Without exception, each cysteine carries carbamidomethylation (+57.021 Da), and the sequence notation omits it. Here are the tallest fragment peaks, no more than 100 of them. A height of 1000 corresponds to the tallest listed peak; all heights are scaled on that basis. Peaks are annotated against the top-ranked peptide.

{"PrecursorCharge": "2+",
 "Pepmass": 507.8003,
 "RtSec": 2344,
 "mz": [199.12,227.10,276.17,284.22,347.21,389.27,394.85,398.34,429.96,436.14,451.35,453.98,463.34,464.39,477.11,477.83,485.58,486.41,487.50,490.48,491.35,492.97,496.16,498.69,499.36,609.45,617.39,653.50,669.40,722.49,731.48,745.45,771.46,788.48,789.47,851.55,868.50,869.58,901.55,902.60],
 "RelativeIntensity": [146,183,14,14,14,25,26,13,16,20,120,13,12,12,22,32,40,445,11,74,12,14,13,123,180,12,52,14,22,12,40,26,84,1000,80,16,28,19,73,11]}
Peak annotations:
- 276.17: y2
- 389.27: y3
- 617.39: y5
- 731.48: y6
- 788.48: y7
- 394.85: y7 2+
- 901.55: y8
- 451.35: y8 2+
- 227.10: b2
- 868.50: b8
- 771.46: y7-NH3
- 199.12: a2
- 498.69: precursor-H2O 2+
- 789.47: y7 M+1
- 869.58: b8 M+1
- 902.60: y8 M+1
Match: ILGNGK(carb)LEK, 0.85; alternatively none of these, 0.15
Elemental formula: C44H79N13O14
Calculated mass: 1013.5869 Da
Intensity explained: 66%
Backbone bonds with an ion: 7 of 8
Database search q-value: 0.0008
Protein: Large ribosomal subunit protein uL15 (rplO, P19946)
Location: 111-119
Protein's organism: Bacillus subtilis
Measured neutral mass: 1013.586 Da
Residues the ladder does not order: G5-K6

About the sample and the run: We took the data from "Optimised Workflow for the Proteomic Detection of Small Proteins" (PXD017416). Source organism: Bacillus subtilis subsp. subtilis str. 168. Sample details: strain: 168 trp+; material: cells; extract: Lys-C digest; method: LTQ Orbitrap Elite, CID. Dissociation method: CID. Low-resolution MS/MS; allow 0.5 m/z on fragment masses.